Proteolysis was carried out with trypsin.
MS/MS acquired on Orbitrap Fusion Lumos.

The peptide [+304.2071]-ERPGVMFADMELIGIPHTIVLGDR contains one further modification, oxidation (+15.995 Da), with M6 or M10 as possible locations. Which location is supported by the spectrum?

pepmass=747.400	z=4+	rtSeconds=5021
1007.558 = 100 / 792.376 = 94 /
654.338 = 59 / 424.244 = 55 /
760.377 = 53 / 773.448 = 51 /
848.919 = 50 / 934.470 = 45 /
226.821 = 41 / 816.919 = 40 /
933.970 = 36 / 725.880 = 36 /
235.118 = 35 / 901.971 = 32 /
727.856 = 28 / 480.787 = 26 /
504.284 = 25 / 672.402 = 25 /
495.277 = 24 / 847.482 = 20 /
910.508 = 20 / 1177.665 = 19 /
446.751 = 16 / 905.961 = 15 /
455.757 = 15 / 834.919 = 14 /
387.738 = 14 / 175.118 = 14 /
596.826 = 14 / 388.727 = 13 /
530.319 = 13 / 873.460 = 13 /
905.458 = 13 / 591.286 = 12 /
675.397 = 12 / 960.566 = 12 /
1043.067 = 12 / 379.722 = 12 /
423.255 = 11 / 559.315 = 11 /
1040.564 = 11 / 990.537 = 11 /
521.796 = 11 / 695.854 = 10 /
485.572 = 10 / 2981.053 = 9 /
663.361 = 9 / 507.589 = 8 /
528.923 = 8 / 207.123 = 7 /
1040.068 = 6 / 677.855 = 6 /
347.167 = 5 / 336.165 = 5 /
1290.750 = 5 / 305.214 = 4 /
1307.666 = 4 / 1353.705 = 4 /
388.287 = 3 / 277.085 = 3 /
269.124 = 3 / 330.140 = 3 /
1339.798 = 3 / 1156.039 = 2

The signal assigned to b8^2 at 596.826, b9^2 at 654.338 and b9 at 1307.666 is compatible with M10 and not with M6. Answer: M10 ([+304.2071]-ERPGVMFADM[+15.9949]ELIGIPHTIVLGDR).

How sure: high
Matched peaks: 175.12 -> y1; 207.12 -> int(PH-28); 235.12 -> int(PH); 277.09 -> int(M[+15.9949]E); 305.21 -> cleaved tag; 330.14 -> y3-17; 336.17 -> int(PHT); 347.17 -> y3; 446.75 -> y8-18^2; 455.76 -> y8^2; 495.28 -> y9-18^2; 504.28 -> y9^2; 559.32 -> y5; 596.83 -> b8^2; 654.34 -> b9^2; 672.40 -> y6; 727.86 -> b10^2; 773.45 -> y7; 792.38 -> b11^2; 848.92 -> b12^2; 905.46 -> b13^2; 905.96 -> b13^2+i; 910.51 -> y8; 933.97 -> b14^2; 934.47 -> b14^2+i; 990.54 -> y9-17; 1007.56 -> y9; 1177.67 -> y11; 1290.75 -> y12; 1307.67 -> b9